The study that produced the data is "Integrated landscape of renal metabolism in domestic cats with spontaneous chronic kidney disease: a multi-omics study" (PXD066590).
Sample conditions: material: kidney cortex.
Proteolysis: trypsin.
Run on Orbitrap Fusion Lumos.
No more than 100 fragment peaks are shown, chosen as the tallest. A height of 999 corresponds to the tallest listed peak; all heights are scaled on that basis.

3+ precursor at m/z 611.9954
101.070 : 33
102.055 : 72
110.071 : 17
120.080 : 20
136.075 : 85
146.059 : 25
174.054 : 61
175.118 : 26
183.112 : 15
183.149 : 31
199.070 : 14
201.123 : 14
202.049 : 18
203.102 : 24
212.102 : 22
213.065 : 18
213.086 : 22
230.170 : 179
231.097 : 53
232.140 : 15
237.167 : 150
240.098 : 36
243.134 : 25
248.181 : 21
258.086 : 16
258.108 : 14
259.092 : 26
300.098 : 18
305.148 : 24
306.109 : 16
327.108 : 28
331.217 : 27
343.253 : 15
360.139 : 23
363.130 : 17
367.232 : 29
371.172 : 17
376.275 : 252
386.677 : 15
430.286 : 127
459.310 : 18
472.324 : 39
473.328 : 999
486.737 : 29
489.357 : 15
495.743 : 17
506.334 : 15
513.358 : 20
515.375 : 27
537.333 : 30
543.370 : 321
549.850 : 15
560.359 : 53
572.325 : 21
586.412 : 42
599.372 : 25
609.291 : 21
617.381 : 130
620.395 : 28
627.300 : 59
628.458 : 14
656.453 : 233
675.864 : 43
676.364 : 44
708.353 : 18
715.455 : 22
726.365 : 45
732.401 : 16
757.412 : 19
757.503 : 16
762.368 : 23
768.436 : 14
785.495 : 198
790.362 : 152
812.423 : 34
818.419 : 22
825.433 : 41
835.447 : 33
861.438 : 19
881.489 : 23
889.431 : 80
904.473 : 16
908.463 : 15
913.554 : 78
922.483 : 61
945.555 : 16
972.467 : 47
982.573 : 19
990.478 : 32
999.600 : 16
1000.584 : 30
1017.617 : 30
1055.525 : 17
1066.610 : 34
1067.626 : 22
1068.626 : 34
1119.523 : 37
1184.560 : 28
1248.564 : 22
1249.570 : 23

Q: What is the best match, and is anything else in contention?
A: (+229.16)-M(+15.99)YSYVTEELPK(+229.16), 0.99

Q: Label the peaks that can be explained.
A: 102.055 is E immonium; 136.075 is Y immonium; 230.170 is tag ion; 237.167 is y2 2+; 360.139 is int(TEE); 376.275 is y1; 473.328 is y2; 586.412 is y3; 609.291 is b3-H2O; 627.300 is b3; 715.455 is y4; 726.365 is b4-CH4SO; 762.368 is a4; 790.362 is b4; 825.433 is b5-CH4SO; 861.438 is a5; 889.431 is b5; 972.467 is b6-H2O; 990.478 is b6; 1055.525 is b7-CH4SO; 1119.523 is b7; 1184.560 is b8-CH4SO; 1248.564 is b8; 1249.570 is b8 isotope